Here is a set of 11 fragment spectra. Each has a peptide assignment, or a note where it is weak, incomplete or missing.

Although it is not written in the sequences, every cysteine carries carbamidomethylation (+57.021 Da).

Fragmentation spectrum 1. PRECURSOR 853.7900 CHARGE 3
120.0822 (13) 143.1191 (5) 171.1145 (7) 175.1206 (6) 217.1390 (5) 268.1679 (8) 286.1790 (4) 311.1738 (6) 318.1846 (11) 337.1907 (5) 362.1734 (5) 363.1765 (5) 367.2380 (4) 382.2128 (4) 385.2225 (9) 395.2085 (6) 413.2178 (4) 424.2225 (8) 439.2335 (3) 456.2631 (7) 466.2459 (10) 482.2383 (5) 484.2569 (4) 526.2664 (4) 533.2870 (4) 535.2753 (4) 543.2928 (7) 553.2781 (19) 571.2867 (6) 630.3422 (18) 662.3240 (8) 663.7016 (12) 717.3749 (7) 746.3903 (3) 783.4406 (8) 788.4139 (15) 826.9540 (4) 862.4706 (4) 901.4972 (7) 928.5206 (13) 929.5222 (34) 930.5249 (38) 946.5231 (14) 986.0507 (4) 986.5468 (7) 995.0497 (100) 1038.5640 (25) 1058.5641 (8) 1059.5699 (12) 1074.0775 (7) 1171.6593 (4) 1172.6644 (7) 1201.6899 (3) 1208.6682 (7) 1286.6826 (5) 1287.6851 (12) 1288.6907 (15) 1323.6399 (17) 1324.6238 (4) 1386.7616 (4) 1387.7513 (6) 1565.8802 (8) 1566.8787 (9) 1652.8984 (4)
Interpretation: GLGGGAASPPAASPFLGLHIASPPNFR - firm, 99%
Chemical formula: C117H179N33O32
Matched intensity: 59%
From protein: C-Jun-amino-terminal kinase-interacting protein 1 (MAPK8IP1, Q9UQF2)
Fragment matches: immonium F (120.0822) | a2 (143.1191) | b2 (171.1145) | y1 (175.1206) | internal-FLG (318.1846) | internal-PPAA (337.1907) | a6 (385.2225) | b6-H2O (395.2085) | b6 (413.2178) | internal-PPAAS (424.2225) | a7 (456.2631) | b7-H2O (466.2459) | b7 (484.2569) | y4 (533.2870) | a8 (543.2928) | b8-H2O (553.2781) | b8 (571.2867) | y5 (630.3422) | y6 (717.3749) | y14^2 (783.4406) | y7 (788.4139) | y15^2 (826.9540) | y16^2 (862.4706) | y8 (901.4972) | y18^2 (946.5231) | y19-H2O^2 (986.0507) | y19-H2O^2 iso1 (986.5468) | y19^2 (995.0497) | y9 (1038.5640) | y21^2 (1074.0775) | y11 (1208.6682) | y14 (1565.8802) | y14 iso1 (1566.8787) | y15 (1652.8984)

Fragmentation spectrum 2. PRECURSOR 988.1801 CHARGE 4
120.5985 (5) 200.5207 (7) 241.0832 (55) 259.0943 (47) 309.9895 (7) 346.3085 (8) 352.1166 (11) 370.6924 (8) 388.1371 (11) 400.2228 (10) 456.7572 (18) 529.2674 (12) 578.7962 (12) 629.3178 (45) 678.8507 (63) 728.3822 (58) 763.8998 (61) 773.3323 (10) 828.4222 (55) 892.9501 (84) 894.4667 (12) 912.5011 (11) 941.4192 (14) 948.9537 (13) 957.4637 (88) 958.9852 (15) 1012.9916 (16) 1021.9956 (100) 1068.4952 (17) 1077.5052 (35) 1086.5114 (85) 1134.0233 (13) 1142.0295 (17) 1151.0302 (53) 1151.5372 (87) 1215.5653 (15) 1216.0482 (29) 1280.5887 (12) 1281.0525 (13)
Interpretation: (ac)-GALEEDSVCCVEEEEEEEEEAVVTEDRDAALGGPR - good, 90%
Chemical formula: C158H249N43O71S2
Matched intensity: 84%
From protein: PAK4-inhibitor INKA1 (INKA1, Q96EL1)
Fragment matches: internal-EE-H2O (241.0832) | internal-EE (259.0943) | internal-EEE (388.1371) | y9^2 (456.7572) | y11^2 (578.7962) | y12^2 (629.3178) | y13^2 (678.8507) | y14^2 (728.3822) | y15^2 (763.8998) | y16^2 (828.4222) | y17^2 (892.9501) | y9 (912.5011) | y18-NH3^2 (948.9537) | y18^2 (957.4637) | y19-H2O^2 (1012.9916) | y19^2 (1021.9956) | y20-H2O^2 (1077.5052) | y20^2 (1086.5114) | y21-H2O^2 (1142.0295) | y21^2 (1151.0302) | y21^2 iso1 (1151.5372) | y22^2 (1215.5653)

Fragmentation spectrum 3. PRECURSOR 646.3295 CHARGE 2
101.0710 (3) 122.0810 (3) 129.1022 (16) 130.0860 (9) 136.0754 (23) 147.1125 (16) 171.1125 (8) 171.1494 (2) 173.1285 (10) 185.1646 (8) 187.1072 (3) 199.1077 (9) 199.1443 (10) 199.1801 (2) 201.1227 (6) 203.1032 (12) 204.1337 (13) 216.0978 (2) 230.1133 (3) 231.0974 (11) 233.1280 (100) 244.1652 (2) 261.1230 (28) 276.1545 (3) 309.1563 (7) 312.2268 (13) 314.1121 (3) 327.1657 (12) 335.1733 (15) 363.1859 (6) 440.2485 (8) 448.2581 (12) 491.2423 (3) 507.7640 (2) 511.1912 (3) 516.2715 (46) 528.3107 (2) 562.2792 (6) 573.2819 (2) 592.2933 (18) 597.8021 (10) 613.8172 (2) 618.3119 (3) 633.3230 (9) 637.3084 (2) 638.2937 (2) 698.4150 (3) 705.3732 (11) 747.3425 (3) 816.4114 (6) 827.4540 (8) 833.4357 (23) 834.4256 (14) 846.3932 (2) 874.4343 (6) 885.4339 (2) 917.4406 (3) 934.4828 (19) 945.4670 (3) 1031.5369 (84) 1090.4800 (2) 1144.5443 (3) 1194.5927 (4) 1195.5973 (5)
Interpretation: PYPTQITQSEK - firm, 99%
Chemical formula: C57H90N14O20
Matched intensity: 69%
From protein: Dolichyl-diphosphooligosaccharide--protein glycosyltransferase subunit 1 (RPN1, P04843)
Fragment matches: immonium Q (101.0710) | y1-H2O (129.1022) | y1-NH3 (130.0860) | immonium Y (136.0754) | y1 (147.1125) | internal-PT-CO (171.1125) | internal-PT (199.1077) | internal-QS (216.0978) | internal-TQ (230.1133) | a2 (233.1280) | b2 (261.1230) | y2 (276.1545) | internal-PTQ-H2O (309.1563) | internal-PTQ (327.1657) | y3 (363.1859) | internal-PTQI (440.2485) | y4 (491.2423) | y9^2 (516.2715) | y5 (592.2933) | y10^2 (597.8021) | y6 (705.3732) | y7-NH3 (816.4114) | y7 (833.4357) | y8 (934.4828) | y9 (1031.5369) | y10 (1194.5927)

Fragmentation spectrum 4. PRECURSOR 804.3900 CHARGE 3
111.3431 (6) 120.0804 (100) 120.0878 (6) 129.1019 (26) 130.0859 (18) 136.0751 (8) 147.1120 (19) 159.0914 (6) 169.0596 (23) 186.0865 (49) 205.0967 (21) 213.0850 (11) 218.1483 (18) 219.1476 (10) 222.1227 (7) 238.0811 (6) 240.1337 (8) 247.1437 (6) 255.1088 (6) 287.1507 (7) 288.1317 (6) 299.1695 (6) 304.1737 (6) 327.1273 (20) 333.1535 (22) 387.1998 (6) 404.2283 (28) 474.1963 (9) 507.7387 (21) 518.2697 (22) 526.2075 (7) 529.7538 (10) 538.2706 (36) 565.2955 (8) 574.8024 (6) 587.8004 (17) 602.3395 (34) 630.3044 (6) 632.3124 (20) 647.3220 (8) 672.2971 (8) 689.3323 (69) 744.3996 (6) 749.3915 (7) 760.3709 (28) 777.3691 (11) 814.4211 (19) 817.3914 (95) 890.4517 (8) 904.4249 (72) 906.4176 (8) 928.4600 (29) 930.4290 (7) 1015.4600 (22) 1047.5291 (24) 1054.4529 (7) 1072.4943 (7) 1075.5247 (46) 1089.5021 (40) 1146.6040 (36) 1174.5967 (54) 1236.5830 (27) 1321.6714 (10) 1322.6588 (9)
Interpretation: GQIFRPDNFVFGQSGAGNNWAK with an M+1 precursor - good, 90%
Chemical formula: C109H156N32O31
Matched intensity: 87%
Fragment matches: immonium F (120.0804) | y1-H2O (129.1019) | y1-NH3 (130.0859) | y1 (147.1120) | immonium W (159.0914) | b2-NH3 (169.0596) | b2 (186.0865) | internal-FG (205.0967) | internal-PD (213.0850) | y2 (218.1483) | internal-FV-CO (219.1476) | internal-FV (247.1437) | b3 (299.1695) | internal-FR (304.1737) | internal-PDN (327.1273) | internal-FGQ (333.1535) | y3-NH3 (387.1998) | y3 (404.2283) | internal-PDNF (474.1963) | y10-H2O^2 (507.7387) | y4 (518.2697) | b9-NH3^2 (529.7538) | b9^2 (538.2706) | b10^2 (587.8004) | b5 (602.3395) | y5 (632.3124) | y6 (689.3323) | y7 (760.3709) | b7 (814.4211) | y8 (817.3914) | y9 (904.4249) | b8 (928.4600) | y10-NH3 (1015.4600) | a9 (1047.5291) | b9 (1075.5247) | y11 (1089.5021) | a10 (1146.6040) | b10 (1174.5967) | y12 (1236.5830) | b11 (1321.6714)

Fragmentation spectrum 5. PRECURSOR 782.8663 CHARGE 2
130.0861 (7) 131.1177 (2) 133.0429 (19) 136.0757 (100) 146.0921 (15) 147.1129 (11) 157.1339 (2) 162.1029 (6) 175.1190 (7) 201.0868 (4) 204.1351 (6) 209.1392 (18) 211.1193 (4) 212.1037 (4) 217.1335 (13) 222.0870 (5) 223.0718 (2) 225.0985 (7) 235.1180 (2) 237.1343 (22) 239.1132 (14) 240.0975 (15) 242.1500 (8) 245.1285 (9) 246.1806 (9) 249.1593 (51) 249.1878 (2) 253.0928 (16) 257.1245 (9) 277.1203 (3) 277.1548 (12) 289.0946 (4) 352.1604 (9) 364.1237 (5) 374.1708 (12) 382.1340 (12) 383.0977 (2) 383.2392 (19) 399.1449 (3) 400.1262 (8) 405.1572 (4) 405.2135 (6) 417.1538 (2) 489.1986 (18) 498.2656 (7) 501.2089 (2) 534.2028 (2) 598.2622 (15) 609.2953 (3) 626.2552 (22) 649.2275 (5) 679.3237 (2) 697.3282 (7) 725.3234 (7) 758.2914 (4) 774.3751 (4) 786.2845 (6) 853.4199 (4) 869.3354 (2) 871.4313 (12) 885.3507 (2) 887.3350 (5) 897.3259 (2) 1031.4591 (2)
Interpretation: YLQQCPFEDHVK with an M+1 precursor - good, 90%
Chemical formula: C70H102N18O21S
Matched intensity: 58%
From protein: Albumin (ALB, P02768)
Fragment matches: y1-NH3 (130.0861) | immonium C(cam) (133.0429) | immonium Y (136.0757) | y1 (147.1129) | y2 (246.1806) | a2 (249.1593) | b2 (277.1548) | internal-DHV (352.1604) | internal-EDH-H2O (364.1237) | internal-PFE (374.1708) | internal-EDH (382.1340) | y3 (383.2392) | internal-CPF (405.1572) | b3 (405.2135) | internal-QQC (417.1538) | internal-PFED (489.1986) | y4 (498.2656) | internal-CPFE (534.2028) | y5-H2O (609.2953) | internal-PFEDH (626.2552) | internal-PFEDHV (725.3234) | y6 (774.3751) | y7-H2O (853.4199) | y7 (871.4313) | y8 (1031.4591)

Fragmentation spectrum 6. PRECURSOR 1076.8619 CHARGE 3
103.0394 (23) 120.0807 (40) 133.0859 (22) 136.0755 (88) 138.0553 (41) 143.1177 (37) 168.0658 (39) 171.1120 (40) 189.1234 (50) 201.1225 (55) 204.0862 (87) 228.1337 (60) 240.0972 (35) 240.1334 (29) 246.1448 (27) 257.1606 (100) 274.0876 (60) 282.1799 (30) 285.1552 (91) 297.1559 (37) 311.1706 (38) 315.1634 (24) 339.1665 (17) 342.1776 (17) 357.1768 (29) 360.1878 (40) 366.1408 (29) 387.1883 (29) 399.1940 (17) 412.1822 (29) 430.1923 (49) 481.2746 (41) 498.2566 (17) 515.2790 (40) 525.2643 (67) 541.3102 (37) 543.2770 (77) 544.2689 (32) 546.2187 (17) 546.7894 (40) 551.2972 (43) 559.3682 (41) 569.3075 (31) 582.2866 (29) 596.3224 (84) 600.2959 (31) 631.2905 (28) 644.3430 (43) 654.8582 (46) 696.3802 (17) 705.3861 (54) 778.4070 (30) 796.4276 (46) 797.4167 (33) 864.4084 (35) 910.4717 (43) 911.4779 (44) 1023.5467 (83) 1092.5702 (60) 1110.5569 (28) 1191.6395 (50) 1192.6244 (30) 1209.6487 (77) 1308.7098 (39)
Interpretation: LSGEGVGPVNISVVTSSVSSGYGSGSGYGGGLGGGLG - good, 90%
Chemical formula: C137H218N38O52
Matched intensity: 51%
From protein: Keratin, type II cytoskeletal 5 (KRT5, P13647)
Fragment matches: immonium Y (136.0755) | y2-H2O (171.1120) | y2 (189.1234) | b2 (201.1225) | y3-H2O (228.1337) | b3-H2O (240.1334) | y3 (246.1448) | y4-H2O (285.1552) | internal-PVN (311.1706) | y5 (360.1878) | b4 (387.1883) | a6 (515.2790) | b6-H2O (525.2643) | b6 (543.2770) | b7-H2O (582.2866) | b7 (600.2959) | y9 (644.3430) | b9-H2O (778.4070) | b9 (796.4276) | y11 (864.4084) | b10 (910.4717) | b10 iso1 (911.4779) | b11 (1023.5467) | b12-H2O (1092.5702) | b12 (1110.5569) | b13-H2O (1191.6395) | b13-NH3 (1192.6244) | b13 (1209.6487) | b14 (1308.7098)

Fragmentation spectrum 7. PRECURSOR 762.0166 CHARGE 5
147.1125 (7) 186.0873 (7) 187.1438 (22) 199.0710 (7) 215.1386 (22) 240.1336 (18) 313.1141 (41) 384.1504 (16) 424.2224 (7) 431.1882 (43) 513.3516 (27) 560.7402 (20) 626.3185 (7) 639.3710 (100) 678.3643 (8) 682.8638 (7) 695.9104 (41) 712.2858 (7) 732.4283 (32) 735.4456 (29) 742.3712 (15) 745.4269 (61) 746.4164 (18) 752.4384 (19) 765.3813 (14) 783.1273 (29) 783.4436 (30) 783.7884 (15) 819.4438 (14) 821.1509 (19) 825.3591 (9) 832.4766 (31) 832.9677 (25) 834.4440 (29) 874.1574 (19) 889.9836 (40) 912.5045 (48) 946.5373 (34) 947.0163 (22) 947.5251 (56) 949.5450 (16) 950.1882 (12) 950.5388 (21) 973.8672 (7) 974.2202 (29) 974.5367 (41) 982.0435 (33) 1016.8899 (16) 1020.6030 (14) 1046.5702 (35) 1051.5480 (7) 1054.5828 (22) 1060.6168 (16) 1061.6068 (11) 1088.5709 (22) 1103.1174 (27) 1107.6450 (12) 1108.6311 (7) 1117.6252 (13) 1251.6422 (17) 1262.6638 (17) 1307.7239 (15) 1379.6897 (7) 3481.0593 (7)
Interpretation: NASGTTLLEALDCILPPTRPTDKPLRLPLQDVYK - good, 90%
Chemical formula: C169H281N45O52S
Matched intensity: 25%
Fragment matches: y1 (147.1125) | b2 (186.0873) | b4-NH3 (313.1141) | b5 (431.1882) | y12^2 (735.4456) | y19^3 (745.4269) | y20^3 (783.1273) | y22^3 (874.1574) | y23^3 (912.5045) | y24^3 (950.1882) | y25^3 (973.8672) | y26^3 (1016.8899) | y27^3 (1054.5828) | y19-H2O^2 (1108.6311) | y19^2 (1117.6252)

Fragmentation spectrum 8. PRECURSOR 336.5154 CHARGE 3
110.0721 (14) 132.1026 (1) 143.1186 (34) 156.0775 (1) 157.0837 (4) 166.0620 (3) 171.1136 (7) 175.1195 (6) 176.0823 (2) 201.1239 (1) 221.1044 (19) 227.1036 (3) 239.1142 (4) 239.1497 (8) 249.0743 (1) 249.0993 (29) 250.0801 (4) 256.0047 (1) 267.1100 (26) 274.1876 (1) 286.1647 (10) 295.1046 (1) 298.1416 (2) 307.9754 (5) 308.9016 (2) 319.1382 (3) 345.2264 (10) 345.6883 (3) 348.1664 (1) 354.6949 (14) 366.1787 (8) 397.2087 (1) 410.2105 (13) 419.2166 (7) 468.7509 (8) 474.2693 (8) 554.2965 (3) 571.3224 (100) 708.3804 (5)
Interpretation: AVEHPEAVR - firm, 99%
Chemical formula: C43H70N14O14
Matched intensity: 84%
From protein: Betaine--homocysteine S-methyltransferase 1 (BHMT, Q93088)
Fragment matches: immonium H (110.0721) | a2 (143.1186) | b2 (171.1136) | y1 (175.1195) | internal-PE (227.1036) | internal-EH-CO (239.1142) | internal-EH-H2O (249.0993) | internal-EH (267.1100) | y2 (274.1876) | y5^2 (286.1647) | internal-PEA (298.1416) | y3 (345.2264) | y6-H2O^2 (345.6883) | internal-VEH-H2O (348.1664) | y6^2 (354.6949) | internal-VEH (366.1787) | internal-PEAV (397.2087) | y7-H2O^2 (410.2105) | y7^2 (419.2166) | y8^2 (468.7509) | y4 (474.2693) | y5-NH3 (554.2965) | y5 (571.3224) | y6 (708.3804)

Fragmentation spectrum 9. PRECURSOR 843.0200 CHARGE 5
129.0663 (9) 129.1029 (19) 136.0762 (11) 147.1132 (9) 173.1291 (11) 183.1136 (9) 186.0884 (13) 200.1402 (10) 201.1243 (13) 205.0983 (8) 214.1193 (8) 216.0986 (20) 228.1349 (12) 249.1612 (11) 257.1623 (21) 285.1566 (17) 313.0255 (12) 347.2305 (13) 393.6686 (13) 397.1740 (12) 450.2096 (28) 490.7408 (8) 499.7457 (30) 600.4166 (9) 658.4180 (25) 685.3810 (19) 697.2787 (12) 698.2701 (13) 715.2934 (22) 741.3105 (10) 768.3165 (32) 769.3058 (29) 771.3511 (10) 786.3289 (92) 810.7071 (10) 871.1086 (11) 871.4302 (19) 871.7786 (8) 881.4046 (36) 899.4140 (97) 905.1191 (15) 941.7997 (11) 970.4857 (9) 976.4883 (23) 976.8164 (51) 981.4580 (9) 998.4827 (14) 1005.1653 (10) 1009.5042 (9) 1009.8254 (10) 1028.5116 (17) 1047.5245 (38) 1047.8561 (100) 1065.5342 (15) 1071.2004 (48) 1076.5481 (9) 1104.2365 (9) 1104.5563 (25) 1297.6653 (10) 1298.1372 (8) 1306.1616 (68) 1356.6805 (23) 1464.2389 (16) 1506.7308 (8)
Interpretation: QVADEGDALVAGGVSQTPSYLSCKSETEVKKVFLQQLEV with an M+1 precursor - speculative, 30% / QVADEGDALVAGGVSQTPSYLSCKSETEVKKVFLQ(deam)QLEV - speculative, 10% / QVADEGDALVAGGVSQ(deam)TPSYLSCKSETEVKKVFLQQLEV - speculative, 10% / QVADEGDALVAGGVSQTPSYLSCKSETEVKKVFLQQ(deam)LEV - speculative, 10%
Fragment matches (first sequence): internal-AG (129.0663) | immonium Y (136.0762) | internal-LS-CO (173.1291) | internal-LS-H2O (183.1136) | internal-AGG (186.0884) | a2 (200.1402) | internal-LS (201.1243) | internal-GGV (214.1193) | internal-SQ (216.0986) | b2 (228.1349) | internal-VAGG (285.1566) | b4-NH3 (397.1740) | b7-H2O (697.2787) | b7-NH3 (698.2701) | b7 (715.2934) | b8-H2O (768.3165) | b8-NH3 (769.3058) | b8 (786.3289) | b9-H2O (881.4046) | b9 (899.4140) | a10 (970.4857) | b10-NH3 (981.4580) | b10 (998.4827)

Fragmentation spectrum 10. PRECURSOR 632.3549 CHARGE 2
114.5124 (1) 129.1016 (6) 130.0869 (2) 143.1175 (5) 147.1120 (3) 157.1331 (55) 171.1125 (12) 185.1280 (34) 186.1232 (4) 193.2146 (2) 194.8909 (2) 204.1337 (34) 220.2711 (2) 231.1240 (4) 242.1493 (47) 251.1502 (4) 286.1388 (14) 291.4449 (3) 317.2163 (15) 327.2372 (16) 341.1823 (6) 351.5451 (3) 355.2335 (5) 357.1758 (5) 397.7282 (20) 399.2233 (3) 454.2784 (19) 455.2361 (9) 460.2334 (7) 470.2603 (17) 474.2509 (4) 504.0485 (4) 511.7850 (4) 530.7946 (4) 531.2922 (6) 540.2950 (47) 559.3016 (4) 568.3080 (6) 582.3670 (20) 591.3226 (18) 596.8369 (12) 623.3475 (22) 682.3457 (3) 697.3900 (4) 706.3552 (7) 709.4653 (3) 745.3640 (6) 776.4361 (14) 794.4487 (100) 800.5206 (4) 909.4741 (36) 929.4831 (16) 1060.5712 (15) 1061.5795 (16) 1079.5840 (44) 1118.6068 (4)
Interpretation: ALGLDPDKHLGK - firm, 99%
Chemical formula: C56H94N16O17
Matched intensity: 92%
From protein: Diphthine--ammonia ligase (DPH6, Q7L8W6)
Fragment matches: y1-H2O (129.1016) | y1-NH3 (130.0869) | internal-LG-CO (143.1175) | y1 (147.1120) | a2 (157.1331) | internal-LG (171.1125) | b2 (185.1280) | y2-H2O (186.1232) | y2 (204.1337) | b3 (242.1493) | internal-HL (251.1502) | internal-GLD (286.1388) | y3 (317.2163) | a4 (327.2372) | internal-PDK (341.1823) | b4 (355.2335) | y7^2 (397.7282) | internal-LGLD (399.2233) | y4 (454.2784) | y8^2 (455.2361) | b5 (470.2603) | b9^2 (474.2509) | y9^2 (511.7850) | b10^2 (530.7946) | y10-H2O^2 (531.2922) | y10^2 (540.2950) | b11^2 (559.3016) | y5 (582.3670) | internal-PDKHL (591.3226) | y11^2 (596.8369) | p-H2O^2 (623.3475) | b7 (682.3457) | y6 (697.3900) | y7-H2O (776.4361) | y7 (794.4487) | y8 (909.4741) | b9-H2O (929.4831) | b10 (1060.5712) | y10-H2O (1061.5795) | y10 (1079.5840)

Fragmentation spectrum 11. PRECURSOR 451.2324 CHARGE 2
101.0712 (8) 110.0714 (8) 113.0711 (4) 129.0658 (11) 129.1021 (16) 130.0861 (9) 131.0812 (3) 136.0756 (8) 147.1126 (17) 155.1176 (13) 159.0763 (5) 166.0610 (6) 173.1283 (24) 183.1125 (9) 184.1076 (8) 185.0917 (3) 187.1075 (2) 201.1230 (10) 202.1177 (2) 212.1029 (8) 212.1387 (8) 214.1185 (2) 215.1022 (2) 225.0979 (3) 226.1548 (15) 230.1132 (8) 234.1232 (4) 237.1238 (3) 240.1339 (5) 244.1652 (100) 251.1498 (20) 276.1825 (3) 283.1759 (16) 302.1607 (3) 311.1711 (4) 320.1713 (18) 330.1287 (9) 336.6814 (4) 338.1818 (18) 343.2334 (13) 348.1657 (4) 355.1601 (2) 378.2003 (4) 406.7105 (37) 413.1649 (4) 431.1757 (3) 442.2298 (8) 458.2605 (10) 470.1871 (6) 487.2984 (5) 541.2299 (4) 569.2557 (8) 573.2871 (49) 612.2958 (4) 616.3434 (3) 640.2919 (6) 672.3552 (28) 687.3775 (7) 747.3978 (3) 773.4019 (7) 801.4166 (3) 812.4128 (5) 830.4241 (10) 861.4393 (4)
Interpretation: AGTVDDVPK - firm, 99%
Chemical formula: C38H64N10O15
Matched intensity: 69%
From protein: Malectin (MLEC, Q14165)
Fragment matches: a2 (101.0712) | b2 (129.0658) | y1-H2O (129.1021) | y1-NH3 (130.0861) | internal-GT-CO (131.0812) | y1 (147.1126) | internal-GT (159.0763) | internal-TV-CO (173.1283) | internal-TV-H2O (183.1125) | internal-VD-CO (187.1075) | internal-TV (201.1230) | a3 (202.1177) | b3-H2O (212.1029) | internal-VD (215.1022) | y2-H2O (226.1548) | b3 (230.1132) | y2 (244.1652) | b4-H2O (311.1711) | internal-VDD (330.1287) | y6^2 (336.6814) | y3 (343.2334) | y7-H2O^2 (378.2003) | y8-H2O^2 (406.7105) | internal-TVDD (431.1757) | p-H2O^2 (442.2298) | y4 (458.2605) | b6-H2O (541.2299) | y5 (573.2871) | b7-H2O (640.2919) | y6 (672.3552) | y7 (773.4019) | y8-H2O (812.4128) | y8 (830.4241)

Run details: Material from Homo sapiens was analysed. Acquired with HCD fragmentation.